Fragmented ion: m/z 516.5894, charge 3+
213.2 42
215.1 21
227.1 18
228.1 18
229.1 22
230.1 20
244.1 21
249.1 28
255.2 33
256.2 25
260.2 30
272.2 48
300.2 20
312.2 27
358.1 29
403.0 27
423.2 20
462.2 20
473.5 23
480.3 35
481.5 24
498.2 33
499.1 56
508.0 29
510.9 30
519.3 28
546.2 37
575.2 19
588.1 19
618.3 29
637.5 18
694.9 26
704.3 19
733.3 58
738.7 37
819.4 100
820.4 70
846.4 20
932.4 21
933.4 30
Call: NDQVATDMHLYLK, probability 99%
Modifications: none | Calculated mass: 1546.7450 Da | Matched intensity: 14% | Backbone bonds with an ion: 5 of 12 | Protein: Argininosuccinate lyase (argH, O34858) | Protein positions: 110-122 | Neutral mass: 1546.746 Da | Order not shown by the fragments: N1-Q3, A5-D7, M8-L10, L12-K13
Fragment ions: 260.2 [y2] | 358.1 [b3] | 403.0 [y6^2] | 423.2 [y3] | 519.3 [y4-NH3] | 546.2 [y9^2]

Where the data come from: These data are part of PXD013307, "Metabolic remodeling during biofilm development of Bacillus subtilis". The sample was prepared from Bacillus subtilis subsp. subtilis NCIB 3610 = ATCC 6051 = DSM 10. Cell pellets lysed in 6 M guanidine HCl with heating, methanol precipitation, reduction/alkylation (TCEP/CAA) in urea, overnight trypsin digestion, Strata-X desalting; peptides analysed by nanoLC-MS/MS on Orbitrap instruments. Recorded for this sample: strain: NCIB 3610; material: pellicle biofilm cells; time: 32 h. enzyme=trypsin. Fragmentation by HCD. MS2 resolution: low (0.5 m/z tolerance).